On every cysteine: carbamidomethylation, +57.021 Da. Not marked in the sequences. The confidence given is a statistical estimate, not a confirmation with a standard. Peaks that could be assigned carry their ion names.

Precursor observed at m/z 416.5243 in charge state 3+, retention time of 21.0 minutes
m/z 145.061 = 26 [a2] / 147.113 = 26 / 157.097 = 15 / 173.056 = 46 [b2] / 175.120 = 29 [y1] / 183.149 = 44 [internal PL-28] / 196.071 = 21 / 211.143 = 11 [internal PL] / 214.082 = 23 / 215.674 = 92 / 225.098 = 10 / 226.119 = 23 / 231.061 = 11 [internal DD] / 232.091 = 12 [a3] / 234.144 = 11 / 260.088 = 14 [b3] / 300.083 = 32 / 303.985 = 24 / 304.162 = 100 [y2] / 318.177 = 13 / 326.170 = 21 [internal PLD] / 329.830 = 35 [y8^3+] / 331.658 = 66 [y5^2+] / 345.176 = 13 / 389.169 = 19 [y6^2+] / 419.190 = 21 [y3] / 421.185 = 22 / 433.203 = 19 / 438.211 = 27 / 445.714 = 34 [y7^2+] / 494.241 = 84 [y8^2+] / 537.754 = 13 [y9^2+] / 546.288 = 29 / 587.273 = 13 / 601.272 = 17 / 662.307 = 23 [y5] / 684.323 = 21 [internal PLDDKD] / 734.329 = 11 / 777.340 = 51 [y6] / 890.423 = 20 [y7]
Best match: DGSPLDDKDER with an M+1 precursor
Probability: 0.90
Alternatives: GDQGIESQEER [0.05]
More than one peptide fits the precursor and some of the fragments.
Modifications: none
Elemental formula: C49H79N15O23
Matched intensity: 61%

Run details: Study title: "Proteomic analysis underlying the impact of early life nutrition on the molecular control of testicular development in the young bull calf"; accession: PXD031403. The sample comes from Bos taurus. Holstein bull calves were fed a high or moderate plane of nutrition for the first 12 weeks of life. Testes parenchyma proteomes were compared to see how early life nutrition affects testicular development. Experimental condition: material: testes parenchyma. Digestion was done with trypsin. Fragment spectra were generated by HCD and measured on Q Exactive.